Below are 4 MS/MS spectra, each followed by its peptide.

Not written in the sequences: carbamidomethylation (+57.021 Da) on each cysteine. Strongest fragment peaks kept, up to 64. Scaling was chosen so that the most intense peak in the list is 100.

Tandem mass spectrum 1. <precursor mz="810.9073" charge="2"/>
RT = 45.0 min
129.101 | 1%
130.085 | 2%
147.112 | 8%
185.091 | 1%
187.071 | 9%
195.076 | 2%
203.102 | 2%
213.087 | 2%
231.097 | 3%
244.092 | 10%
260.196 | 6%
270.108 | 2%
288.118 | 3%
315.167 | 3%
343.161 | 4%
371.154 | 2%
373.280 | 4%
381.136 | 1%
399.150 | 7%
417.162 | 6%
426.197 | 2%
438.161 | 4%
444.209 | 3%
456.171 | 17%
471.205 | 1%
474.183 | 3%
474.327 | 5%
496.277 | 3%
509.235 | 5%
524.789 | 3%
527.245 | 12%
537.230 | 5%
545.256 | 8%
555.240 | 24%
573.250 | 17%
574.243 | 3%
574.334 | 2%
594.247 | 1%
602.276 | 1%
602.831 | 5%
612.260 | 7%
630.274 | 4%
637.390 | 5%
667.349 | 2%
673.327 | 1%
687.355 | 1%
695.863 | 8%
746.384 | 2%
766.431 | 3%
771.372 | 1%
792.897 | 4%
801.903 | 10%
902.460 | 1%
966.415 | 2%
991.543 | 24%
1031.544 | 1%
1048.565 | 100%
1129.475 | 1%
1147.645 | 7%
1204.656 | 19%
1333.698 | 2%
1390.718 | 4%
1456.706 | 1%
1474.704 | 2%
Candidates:
  Q(deam)TGEGVGPQEYTLLK - firm
Annotated peaks:
129.101: y1-H2O
130.085: y1-NH3
147.112: y1
187.071: GE internal
203.102: a2
213.087: b2-H2O
231.097: b2
244.092: GEG internal
260.196: y2
270.108: b3-H2O
288.118: b3
343.161: GEGV internal
373.280: y3
399.150: b4-H2O
417.162: b4
456.171: b5-H2O
474.183: b5
474.327: y4
496.277: y8(2+)
524.789: y9(2+)
545.256: a6
555.240: b6-H2O
573.250: b6
602.276: a7
602.831: y11(2+)
612.260: b7-H2O
630.274: b7
637.390: y5
667.349: y12(2+)
687.355: y13-NH3(2+)
695.863: y13(2+)
746.384: y14(2+)
766.431: y6
801.903: precursor-H2O(2+)
966.415: b10-H2O
991.543: y8
1031.544: y9-NH3
1048.565: y9
1129.475: b11-H2O
1204.656: y11
1333.698: y12
1390.718: y13
1474.704: b14

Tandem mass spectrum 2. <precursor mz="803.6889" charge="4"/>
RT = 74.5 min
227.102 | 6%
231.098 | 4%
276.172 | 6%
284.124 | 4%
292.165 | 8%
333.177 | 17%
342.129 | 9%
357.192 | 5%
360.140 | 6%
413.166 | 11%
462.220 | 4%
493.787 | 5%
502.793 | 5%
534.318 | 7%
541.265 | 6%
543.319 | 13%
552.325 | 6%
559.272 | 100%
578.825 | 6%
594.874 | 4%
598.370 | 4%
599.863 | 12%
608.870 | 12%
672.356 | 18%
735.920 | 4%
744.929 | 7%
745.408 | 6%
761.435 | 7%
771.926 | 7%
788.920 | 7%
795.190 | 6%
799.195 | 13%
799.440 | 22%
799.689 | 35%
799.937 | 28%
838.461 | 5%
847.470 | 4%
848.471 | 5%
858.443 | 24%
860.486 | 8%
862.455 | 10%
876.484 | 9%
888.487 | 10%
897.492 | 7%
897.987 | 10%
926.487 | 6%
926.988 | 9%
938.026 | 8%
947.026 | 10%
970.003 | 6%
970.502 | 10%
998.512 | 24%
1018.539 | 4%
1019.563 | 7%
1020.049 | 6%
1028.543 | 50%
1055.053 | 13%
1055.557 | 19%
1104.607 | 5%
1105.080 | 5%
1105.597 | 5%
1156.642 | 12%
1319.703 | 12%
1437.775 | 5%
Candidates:
  ETEFKKIKVLGSGAFGTVYKGLWIPEGEK - firm
Annotated peaks:
227.102: PE internal
231.098: b2
276.172: FK internal
284.124: PEG internal
292.165: YK internal
333.177: y3
342.129: b3-H2O
357.192: GLW internal
360.140: b3
413.166: PEGE internal
462.220: y4
493.787: b8-H2O(2+)
502.793: b8(2+)
541.265: y5-H2O
543.319: b9-H2O(2+)
552.325: b9(2+)
559.272: y5
578.825: y10(2+)
599.863: b10-H2O(2+)
608.870: b10(2+)
672.356: y6
735.920: b14-H2O(2+)
744.929: b14(2+)
788.920: y14(2+)
799.195: precursor-H2O(4+)
799.440: precursor-NH3(4+)
799.689: precursor-NH3(4+) M+1
799.937: precursor-NH3(4+) M+2
838.461: b16-NH3(2+)
847.470: b23(3+)
858.443: y7
862.455: y15(2+)
876.484: b7
888.487: b17-H2O(2+)
897.492: b17(2+)
897.987: b17(2+) M+1
926.487: y17(2+)
926.988: y17(2+) M+1
938.026: b18-H2O(2+)
947.026: b18(2+)
970.003: y18(2+)
970.502: y18(2+) M+1
998.512: y19(2+)
1019.563: b19-H2O(2+)
1020.049: b19-NH3(2+)
1028.543: y9
1055.053: y20(2+)
1055.557: y20(2+) M+1
1156.642: y10
1319.703: y11

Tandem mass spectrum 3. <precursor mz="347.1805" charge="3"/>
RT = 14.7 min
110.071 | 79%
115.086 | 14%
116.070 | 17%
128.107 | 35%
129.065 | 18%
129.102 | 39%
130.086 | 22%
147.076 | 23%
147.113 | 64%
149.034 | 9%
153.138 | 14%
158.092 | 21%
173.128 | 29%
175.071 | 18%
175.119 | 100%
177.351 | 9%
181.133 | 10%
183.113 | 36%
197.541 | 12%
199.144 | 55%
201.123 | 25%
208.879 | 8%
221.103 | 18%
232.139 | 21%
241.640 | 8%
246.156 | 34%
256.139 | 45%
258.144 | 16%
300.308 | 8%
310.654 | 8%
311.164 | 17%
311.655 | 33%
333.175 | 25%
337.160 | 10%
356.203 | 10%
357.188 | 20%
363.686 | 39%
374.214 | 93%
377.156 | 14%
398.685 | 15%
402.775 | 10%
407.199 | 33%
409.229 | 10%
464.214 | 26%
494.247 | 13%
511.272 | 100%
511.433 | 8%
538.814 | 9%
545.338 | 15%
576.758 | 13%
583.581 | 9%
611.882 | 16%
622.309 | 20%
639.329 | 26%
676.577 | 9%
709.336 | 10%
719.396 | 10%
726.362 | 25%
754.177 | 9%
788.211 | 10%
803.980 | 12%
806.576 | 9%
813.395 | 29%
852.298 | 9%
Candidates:
  (ac)-ALSSQHQAR - firm
Annotated peaks:
110.071: H immonium
147.076: SS-CO internal
158.092: y1-NH3
173.128: LS-CO internal
175.071: SS internal
175.119: y1
183.113: LS-H2O internal
199.144: a2
201.123: LS internal
246.156: y2
256.139: y4(2+)
311.655: y5-NH3(2+)
337.160: HQA internal
356.203: y3-H2O
357.188: y3-NH3
363.686: y6(2+)
374.214: y3
398.685: y7-NH3(2+)
407.199: y7(2+)
494.247: y4-NH3
511.272: y4
622.309: y5-NH3
639.329: y5
709.336: y6-NH3
726.362: y6
813.395: y7

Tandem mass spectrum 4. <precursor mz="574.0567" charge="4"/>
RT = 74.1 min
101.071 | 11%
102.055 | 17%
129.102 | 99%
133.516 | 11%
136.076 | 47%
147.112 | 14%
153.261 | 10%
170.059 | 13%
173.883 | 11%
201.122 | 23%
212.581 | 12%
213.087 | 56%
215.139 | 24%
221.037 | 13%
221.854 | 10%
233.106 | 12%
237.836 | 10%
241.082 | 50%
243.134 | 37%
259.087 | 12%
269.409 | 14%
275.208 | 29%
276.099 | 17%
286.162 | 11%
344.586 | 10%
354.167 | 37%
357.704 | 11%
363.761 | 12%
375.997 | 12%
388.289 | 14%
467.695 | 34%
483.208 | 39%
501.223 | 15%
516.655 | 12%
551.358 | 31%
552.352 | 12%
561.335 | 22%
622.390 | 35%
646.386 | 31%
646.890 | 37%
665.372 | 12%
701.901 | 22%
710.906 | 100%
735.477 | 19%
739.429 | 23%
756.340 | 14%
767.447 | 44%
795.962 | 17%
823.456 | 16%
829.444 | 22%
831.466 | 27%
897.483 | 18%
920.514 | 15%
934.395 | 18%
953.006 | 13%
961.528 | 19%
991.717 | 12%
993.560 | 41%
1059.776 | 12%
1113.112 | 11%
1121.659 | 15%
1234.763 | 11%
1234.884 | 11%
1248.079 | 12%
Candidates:
  (ac)-TDLEMQIEGLKEELAYLKK - firm
Annotated peaks:
101.071: Q immonium
102.055: E immonium
129.102: y1-H2O
136.076: Y immonium
147.112: y1
215.139: LE-CO internal
241.082: b2-H2O
243.134: LE internal
275.208: y2
354.167: b3-H2O
388.289: y3
483.208: b4-H2O
501.223: b4
551.358: y4
561.335: y9(2+)
622.390: y5
646.386: y11(2+)
646.890: y11(2+) M+1
701.901: y12-H2O(2+)
710.906: y12(2+)
735.477: y6
767.447: y13(2+)
831.466: y14(2+)
953.006: y16-NH3(2+)
961.528: y16(2+)
993.560: y8
1121.659: y9
1234.763: y10

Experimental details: In terms of species, the sample is from Homo sapiens. Proteolysis was carried out with trypsin. The technique used to fragment the peptides was HCD.